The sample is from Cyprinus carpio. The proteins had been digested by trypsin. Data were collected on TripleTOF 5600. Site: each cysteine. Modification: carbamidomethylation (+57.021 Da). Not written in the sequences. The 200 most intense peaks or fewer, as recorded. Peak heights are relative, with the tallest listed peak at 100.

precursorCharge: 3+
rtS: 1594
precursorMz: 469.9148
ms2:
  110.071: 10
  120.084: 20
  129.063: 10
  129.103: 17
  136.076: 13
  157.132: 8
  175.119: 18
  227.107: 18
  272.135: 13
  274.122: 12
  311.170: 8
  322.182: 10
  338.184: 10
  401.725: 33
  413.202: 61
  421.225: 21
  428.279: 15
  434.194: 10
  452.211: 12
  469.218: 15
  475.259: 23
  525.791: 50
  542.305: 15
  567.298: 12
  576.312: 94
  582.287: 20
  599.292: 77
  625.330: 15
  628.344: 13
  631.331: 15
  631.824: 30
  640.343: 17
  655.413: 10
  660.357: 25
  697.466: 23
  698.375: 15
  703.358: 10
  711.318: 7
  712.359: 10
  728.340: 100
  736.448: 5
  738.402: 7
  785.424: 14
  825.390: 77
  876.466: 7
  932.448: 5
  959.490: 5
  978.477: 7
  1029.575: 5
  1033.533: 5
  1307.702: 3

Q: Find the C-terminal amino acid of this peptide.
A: R (arginine).

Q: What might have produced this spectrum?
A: GAQTTFSGVLRDR
Confidence in the match: 99%

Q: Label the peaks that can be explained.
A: y1 at 175.119 | y7++ at 401.725 | y8++ at 475.259 | y9++ at 525.791 | y10++ at 576.312 | y11++ at 640.343 | y2-H2O at 272.135 | y4-NH3 at 542.305 | y7-NH3 at 785.424 | y9-NH3 at 1033.533 | y11-H2O++ at 631.331 | y11-NH3++ at 631.824

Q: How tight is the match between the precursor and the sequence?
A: Calculation gives m/z 469.9162, hence an error of -2.9 ppm.